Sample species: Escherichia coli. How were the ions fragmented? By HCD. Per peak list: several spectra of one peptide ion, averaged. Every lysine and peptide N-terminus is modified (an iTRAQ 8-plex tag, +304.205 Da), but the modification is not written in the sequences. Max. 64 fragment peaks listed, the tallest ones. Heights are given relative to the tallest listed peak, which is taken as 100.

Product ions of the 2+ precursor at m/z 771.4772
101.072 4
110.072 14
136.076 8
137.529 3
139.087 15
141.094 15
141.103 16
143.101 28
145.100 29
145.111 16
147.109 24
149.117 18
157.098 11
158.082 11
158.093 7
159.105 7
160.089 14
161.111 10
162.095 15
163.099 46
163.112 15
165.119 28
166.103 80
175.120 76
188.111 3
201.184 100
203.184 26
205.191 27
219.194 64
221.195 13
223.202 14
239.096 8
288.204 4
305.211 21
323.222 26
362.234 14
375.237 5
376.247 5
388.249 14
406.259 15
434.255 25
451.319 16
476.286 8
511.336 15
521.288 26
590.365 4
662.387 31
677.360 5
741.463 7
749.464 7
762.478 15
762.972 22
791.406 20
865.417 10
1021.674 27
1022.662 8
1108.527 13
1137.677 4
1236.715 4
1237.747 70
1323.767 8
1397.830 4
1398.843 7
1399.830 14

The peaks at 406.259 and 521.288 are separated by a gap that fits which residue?
Observed 115.029, residue mass 115.027, matched to aspartate (D).

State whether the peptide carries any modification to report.
No, none.

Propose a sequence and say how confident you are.
TDKLTSLR
Chance of being right: 0.99
Close rivals: none found

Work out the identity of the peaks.
y1 (175.120); y2 (288.204); y3 (375.237); y4 (476.286); y6 (1021.674); y6 2+ (511.336); b1 (406.259); b2 (521.288); y1-NH3 (158.093); b6-NH3 (1237.747); precursor-H2O 2+ (762.478); precursor-NH3 2+ (762.972); tag ion (305.211); y6 isotope (1022.662)